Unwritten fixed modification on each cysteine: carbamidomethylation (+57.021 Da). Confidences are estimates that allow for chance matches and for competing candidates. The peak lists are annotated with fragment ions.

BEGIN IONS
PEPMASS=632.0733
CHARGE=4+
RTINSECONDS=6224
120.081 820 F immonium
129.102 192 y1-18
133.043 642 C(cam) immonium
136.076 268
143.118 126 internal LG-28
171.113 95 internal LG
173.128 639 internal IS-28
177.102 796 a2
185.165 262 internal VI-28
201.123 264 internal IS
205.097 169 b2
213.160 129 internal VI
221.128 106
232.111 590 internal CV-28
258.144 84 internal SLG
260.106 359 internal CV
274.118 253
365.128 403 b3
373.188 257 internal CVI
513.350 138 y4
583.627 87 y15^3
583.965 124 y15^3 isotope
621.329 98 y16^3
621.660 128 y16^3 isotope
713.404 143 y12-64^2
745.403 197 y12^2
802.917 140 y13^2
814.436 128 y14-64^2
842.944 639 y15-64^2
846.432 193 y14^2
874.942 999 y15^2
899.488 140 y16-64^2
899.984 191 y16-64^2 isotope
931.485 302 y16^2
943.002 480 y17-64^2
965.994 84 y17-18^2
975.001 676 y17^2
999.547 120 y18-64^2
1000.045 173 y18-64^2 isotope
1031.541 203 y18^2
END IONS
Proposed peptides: {"GFCVISLGSDQSIRMVM[Oxidation]DRLPK": "uncertain", "GFCVISLGSDQSIRM[Oxidation]VMDRLPK": "uncertain"}
Localization is not certain.
Protein's organism: Trichoplusia ni
Observed mass: 2524.264 Da

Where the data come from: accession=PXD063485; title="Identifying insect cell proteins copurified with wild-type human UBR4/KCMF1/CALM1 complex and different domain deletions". The sample was obtained from Trichoplusia ni. Experimental condition: strain: High Five cells; material: purified recombinant human UBR4/KCMF1/CALM1 complex with copurified insect proteins; extract: HisTrap affinity and size-exclusion purification. Protease: trypsin. Measured on Orbitrap Exploris 480 (HCD).